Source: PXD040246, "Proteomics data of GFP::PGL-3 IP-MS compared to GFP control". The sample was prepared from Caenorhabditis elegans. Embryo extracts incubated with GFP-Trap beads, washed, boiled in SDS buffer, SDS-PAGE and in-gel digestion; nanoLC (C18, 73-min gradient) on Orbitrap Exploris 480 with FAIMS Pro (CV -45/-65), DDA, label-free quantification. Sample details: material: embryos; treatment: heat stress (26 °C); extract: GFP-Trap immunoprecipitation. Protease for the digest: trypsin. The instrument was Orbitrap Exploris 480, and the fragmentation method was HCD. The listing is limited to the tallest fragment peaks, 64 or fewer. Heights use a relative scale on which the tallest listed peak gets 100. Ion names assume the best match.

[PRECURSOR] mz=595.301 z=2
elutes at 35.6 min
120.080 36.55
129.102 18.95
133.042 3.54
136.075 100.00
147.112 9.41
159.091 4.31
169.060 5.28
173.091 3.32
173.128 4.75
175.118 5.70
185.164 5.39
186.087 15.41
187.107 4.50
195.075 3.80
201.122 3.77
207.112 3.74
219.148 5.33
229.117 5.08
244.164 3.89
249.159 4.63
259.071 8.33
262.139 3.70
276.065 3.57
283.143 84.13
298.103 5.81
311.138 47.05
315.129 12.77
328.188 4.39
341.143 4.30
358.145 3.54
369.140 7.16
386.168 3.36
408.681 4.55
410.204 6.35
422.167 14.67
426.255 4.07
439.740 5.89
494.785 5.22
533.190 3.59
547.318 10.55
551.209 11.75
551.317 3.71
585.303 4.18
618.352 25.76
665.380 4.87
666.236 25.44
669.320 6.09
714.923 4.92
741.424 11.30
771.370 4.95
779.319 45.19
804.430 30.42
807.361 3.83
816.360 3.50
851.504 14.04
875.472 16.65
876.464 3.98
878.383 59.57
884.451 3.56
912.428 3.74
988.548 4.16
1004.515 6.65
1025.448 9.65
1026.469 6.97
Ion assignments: y1 = 175.118; y5 = 547.318; y6 = 618.352; y7 = 804.430; y8 = 875.472; y9 = 1004.515; b2 = 186.087; b3 = 315.129; b4 = 386.168; b2-NH3 = 169.060; b3-NH3 = 298.103; b4-NH3 = 369.140; immonium W = 159.091
Top candidate: ANEAWASLATR
Posterior probability: 99%
Modifications: none
Chemical formula: C51H80N16O17
Theoretical neutral mass: 1188.5887 Da